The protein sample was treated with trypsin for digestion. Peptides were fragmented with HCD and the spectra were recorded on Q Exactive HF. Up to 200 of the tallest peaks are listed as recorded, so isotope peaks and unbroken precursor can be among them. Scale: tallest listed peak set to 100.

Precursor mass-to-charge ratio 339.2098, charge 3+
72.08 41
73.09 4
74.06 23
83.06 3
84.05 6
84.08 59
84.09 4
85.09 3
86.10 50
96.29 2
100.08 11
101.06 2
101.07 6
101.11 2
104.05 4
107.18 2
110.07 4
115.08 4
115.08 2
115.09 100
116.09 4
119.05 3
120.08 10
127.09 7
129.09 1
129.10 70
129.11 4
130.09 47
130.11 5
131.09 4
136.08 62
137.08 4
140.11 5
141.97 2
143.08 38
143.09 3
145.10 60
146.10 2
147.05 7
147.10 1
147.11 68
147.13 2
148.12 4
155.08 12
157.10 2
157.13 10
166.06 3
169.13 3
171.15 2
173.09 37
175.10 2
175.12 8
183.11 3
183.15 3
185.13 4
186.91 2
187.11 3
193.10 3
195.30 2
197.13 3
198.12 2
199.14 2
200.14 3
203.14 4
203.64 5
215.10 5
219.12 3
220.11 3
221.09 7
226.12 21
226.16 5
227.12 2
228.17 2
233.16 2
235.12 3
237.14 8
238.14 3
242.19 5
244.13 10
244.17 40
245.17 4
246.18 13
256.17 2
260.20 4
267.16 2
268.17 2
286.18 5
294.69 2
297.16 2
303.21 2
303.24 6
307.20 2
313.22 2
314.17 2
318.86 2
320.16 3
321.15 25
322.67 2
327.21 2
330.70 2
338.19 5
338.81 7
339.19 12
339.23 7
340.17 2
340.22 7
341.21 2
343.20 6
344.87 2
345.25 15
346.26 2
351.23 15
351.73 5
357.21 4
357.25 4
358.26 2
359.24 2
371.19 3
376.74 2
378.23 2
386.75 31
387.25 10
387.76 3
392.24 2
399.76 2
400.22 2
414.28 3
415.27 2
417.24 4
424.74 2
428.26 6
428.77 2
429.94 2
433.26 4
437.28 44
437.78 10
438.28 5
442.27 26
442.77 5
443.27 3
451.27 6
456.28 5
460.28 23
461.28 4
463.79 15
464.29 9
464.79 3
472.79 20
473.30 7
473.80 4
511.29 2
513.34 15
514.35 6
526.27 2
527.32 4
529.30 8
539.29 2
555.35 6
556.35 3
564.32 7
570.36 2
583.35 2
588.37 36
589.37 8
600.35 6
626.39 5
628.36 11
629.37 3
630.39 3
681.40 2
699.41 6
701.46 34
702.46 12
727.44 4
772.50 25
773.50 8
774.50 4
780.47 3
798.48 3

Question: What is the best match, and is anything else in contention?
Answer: AATALKDVVK
Probability: 0.99
Runners-up: none

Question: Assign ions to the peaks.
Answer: 72.08 imm V, 73.09 imm V M+1, 74.06 y1++, 84.08 imm K-NH3, 85.09 imm K-NH3 M+1, 86.10 imm L/I, 101.11 imm K, 115.08 y2-NH3++, 115.09 a2, 116.09 a2 M+1, 129.10 y1-H2O, 130.09 y1-NH3, 130.11 y1-H2O M+1, 131.09 y1-NH3 M+1, 143.08 b2, 145.10 internal AT-CO, 146.10 internal AT-CO M+1, 147.11 y1, 148.12 y1 M+1, 155.08 internal AT-H2O, 157.13 internal AL-CO, 171.15 internal VV-CO, 173.09 internal AT, 185.13 internal AL, 187.11 internal DV-CO, 199.14 internal VV, 215.10 internal DV, 226.12 b3-H2O, 227.12 b3-H2O M+1, 228.17 y2-H2O, 242.19 internal LK, 244.13 b3, 246.18 y2, 286.18 y5-NH3++, 294.69 y5++, 297.16 b4-H2O, 313.22 internal ALK, 314.17 internal DVV, 343.20 internal KDV, 345.25 y3, 346.26 y3 M+1, 351.23 y6++, 351.73 y6++ M+1, 357.21 internal LKD, 378.23 y7-NH3++, 386.75 y7++, 387.25 y7++ M+1, 387.76 y7++ M+2, 437.28 y8++, 437.78 y8++ M+1, 438.28 y8++ M+2, 442.27 y4-H2O, 443.27 y4-H2O M+1, 456.28 internal LKDV, 460.28 y4, 461.28 y4 M+1, 463.79 y9-H2O++, 464.29 y9-H2O++ M+1, 464.79 y9-H2O++ M+2, 472.79 y9++, 473.30 y9++ M+1, 473.80 y9++ M+2, 570.36 y5-H2O, 588.37 y5, 589.37 y5 M+1, 701.46 y6, 702.46 y6 M+1, 772.50 y7, 773.50 y7 M+1, 774.50 y7 M+2